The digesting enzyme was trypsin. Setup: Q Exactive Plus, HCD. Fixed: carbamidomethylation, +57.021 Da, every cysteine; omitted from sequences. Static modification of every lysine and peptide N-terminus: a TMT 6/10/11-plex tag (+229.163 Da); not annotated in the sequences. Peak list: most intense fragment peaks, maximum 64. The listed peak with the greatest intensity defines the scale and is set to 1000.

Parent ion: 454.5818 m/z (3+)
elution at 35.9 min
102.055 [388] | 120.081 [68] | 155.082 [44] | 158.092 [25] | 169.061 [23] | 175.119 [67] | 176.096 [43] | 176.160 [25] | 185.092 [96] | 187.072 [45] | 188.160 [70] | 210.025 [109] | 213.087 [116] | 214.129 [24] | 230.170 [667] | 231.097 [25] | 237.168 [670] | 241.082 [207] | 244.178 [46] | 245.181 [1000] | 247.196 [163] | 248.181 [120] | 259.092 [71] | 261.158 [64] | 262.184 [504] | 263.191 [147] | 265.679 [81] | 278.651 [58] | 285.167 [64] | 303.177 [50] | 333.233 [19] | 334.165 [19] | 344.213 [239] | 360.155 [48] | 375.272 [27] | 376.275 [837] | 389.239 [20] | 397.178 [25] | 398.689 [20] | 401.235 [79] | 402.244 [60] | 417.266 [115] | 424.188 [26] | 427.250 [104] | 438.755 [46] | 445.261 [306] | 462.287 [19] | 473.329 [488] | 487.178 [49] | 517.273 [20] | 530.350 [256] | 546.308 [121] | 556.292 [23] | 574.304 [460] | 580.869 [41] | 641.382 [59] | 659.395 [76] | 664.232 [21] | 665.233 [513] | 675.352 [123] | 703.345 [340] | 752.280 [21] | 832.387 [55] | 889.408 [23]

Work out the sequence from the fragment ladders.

A precursor at m/z 454.5818 with charge 3+ means a neutral mass of 1360.724 Da.

We read the y series from the C-terminus, starting from water plus a proton (19.018):
y1 376.275: +357.257 = K(+229.16)
y2 473.329: +97.054 = P
y3 530.350: +57.021 = G
y4 659.395: +129.045 = E
Whole peptide (MH+) minus the last y ion: 702.34 = a gap that this step does not resolve

The b series goes from the N-terminus, and its starting value is a proton (1.007):
b1 344.213: +343.206 = N with the terminal +229.16
b2 445.261: +101.048 = T
b3 574.304: +129.043 = E
b4 703.345: +129.041 = E
b5 832.387: +129.042 = E
b6 889.408: +57.021 = G
From the end of the b ladder to the whole peptide (MH+, less water): 454.31 = possibly K(+229.16) + P (order not shown)

The peptide assignment is NTEEEGPK, for which the calculated mass is 1360.724 Da.

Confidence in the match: confident
Interpreted peaks: imm(E) (102.055), GP internal (155.082), EG-H2O internal (169.061), EG internal (187.072), TE-H2O internal (213.087), intact tag (230.170), TE internal (231.097), y2^2 (237.168), EE-H2O internal (241.082), EE internal (259.092), y3^2 (265.679), b1 (344.213), y1 (376.275), a2 (417.266), b2-H2O (427.250), b2 (445.261), y2 (473.329), y3 (530.350), a3 (546.308), b3-H2O (556.292), b3 (574.304), y4-H2O (641.382), y4 (659.395), a4 (675.352), b4 (703.345), b5 (832.387), b6 (889.408)